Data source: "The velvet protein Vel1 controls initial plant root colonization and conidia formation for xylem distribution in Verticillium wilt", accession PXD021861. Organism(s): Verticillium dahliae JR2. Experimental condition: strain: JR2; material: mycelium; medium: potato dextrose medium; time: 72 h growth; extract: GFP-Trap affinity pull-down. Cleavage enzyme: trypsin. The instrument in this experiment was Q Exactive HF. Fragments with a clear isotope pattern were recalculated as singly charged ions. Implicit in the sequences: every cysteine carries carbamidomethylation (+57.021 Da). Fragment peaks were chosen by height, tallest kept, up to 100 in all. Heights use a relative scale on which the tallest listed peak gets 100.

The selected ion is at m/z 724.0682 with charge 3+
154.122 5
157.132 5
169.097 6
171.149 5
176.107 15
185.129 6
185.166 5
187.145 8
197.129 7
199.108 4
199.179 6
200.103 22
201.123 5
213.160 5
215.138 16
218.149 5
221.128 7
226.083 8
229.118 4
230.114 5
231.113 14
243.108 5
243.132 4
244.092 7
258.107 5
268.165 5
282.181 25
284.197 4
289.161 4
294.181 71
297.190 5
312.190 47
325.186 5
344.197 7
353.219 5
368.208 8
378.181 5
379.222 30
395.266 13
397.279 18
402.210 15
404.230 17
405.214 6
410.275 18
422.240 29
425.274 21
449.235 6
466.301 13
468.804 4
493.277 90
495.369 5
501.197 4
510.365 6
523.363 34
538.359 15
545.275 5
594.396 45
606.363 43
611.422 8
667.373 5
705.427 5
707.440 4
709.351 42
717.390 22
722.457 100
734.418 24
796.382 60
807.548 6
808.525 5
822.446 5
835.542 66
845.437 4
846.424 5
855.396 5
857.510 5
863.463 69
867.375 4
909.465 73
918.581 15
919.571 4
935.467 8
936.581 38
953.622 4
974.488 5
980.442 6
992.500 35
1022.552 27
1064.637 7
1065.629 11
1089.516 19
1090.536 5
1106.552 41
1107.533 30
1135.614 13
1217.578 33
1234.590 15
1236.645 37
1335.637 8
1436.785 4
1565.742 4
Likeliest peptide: KPALLAQLTQNEEQIAQFK
Match probability: 0.99
Modified residues: none
Chemical formula: C97H160N26O30
Share of listed intensity explained: 62%
Bonds covered: 15 of 18
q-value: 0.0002
Residues the ladder does not order: K1-A3, F18-K19
Ions assigned: 157.132 = int. AL-CO, 169.097 = int. PA, 185.129 = int. AL, 187.145 = int. LT-CO, 197.129 = b4-NH3++, 200.103 = int. AQ, 215.138 = int. LT, 226.083 = int. NE-H2O, 230.114 = int. TQ, 243.108 = int. QN, 244.092 = int. NE, 258.107 = int. EQ, 282.181 = int. PAL, 294.181 = y2, 297.190 = b3, 353.219 = b7-NH3++, 395.266 = int. PALL, 404.230 = y3-H2O, 405.214 = y3-NH3, 410.275 = b4, 422.240 = y3, 466.301 = int. PALLA, 468.804 = b9++, 493.277 = y4, 495.369 = a5, 501.197 = int. QNEE, 523.363 = b5, 594.396 = b6, 606.363 = y5, 705.427 = b7-NH3, 717.390 = y6-NH3, 722.457 = b7, 734.418 = y6, 807.548 = a8, 835.542 = b8, 845.437 = y7-H2O, 846.424 = y7-NH3, 863.463 = y7, 918.581 = b9-H2O, 919.571 = b9-NH3, 936.581 = b9, 974.488 = y8-H2O, 992.500 = y8, 1064.637 = b10, 1089.516 = y9-NH3, 1106.552 = y9, 1217.578 = y10-NH3, 1234.590 = y10, 1335.637 = y11, 1436.785 = b13